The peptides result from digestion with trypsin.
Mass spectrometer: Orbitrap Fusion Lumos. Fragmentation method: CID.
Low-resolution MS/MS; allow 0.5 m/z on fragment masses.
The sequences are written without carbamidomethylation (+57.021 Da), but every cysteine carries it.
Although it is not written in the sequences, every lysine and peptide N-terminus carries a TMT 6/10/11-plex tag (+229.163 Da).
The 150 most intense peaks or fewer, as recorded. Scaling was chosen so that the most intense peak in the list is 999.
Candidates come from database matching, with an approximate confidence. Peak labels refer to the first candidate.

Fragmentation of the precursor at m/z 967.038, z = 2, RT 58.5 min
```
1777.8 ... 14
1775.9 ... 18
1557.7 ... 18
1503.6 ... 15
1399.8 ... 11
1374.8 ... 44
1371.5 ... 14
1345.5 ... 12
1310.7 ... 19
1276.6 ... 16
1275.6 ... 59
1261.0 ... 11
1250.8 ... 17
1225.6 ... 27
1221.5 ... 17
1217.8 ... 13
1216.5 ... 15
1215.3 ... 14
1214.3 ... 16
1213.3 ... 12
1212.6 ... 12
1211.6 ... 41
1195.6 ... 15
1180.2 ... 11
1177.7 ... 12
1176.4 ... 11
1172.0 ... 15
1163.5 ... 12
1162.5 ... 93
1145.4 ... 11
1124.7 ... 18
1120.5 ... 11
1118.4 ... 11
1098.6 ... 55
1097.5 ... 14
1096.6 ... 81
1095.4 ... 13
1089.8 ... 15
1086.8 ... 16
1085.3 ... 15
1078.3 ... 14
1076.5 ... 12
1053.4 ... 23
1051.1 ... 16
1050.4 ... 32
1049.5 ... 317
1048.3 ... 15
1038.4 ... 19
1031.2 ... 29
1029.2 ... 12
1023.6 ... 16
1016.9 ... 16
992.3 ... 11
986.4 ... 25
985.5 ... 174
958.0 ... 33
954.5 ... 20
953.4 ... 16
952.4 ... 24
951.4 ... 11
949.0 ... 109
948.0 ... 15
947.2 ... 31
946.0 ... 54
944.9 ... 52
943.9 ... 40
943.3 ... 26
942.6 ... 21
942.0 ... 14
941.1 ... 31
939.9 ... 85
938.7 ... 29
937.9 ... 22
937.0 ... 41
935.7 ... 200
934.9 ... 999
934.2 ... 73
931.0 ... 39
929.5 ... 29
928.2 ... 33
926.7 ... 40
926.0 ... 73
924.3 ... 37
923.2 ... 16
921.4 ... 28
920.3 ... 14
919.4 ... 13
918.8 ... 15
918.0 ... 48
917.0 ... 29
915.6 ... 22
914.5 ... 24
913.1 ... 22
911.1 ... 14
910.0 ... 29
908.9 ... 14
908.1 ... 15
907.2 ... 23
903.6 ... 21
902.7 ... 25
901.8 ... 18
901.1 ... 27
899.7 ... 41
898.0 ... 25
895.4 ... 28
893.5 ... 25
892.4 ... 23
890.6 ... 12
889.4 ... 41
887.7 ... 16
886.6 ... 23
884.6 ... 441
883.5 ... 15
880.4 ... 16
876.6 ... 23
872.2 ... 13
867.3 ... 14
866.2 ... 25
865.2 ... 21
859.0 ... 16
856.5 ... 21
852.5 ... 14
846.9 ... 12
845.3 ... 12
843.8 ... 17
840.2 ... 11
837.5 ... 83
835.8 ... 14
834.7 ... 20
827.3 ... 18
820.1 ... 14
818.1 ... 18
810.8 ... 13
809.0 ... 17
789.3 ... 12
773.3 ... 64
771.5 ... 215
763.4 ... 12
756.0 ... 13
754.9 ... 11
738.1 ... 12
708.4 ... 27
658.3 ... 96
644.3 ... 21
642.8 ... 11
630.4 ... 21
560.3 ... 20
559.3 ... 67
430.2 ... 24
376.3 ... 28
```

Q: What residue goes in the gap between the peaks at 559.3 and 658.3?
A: They sit 99.0 apart, and that matches valine (V) (residue mass 99.1).

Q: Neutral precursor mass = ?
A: Mass (neutral) 1932.061 Da, computed as (m/z − 1.00728) × 2.

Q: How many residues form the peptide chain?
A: Residue count: 13.

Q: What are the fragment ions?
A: b6 884.6, y7 1049.5, b5 771.5, b4 658.3, y8 1162.5, y5 837.5, b8 1096.6, b3 559.3, y9 1275.6, y10 1374.8, prec-H2O++ 958.0, y7 isotope 1050.4, y1 376.3, y4 708.4, b9 1225.6, y6 952.4, b2 430.2, a6 856.5, a4 630.4, b3 isotope 560.3, y6 isotope 953.4, y9 isotope 1276.6, b8 isotope 1097.5, y8 isotope 1163.5

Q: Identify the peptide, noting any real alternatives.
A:
1) TVEVLLPDEGM[Oxidation]QK (99%)

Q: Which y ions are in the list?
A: y1, y4, y5, y6, y7, y8, y9 and y10.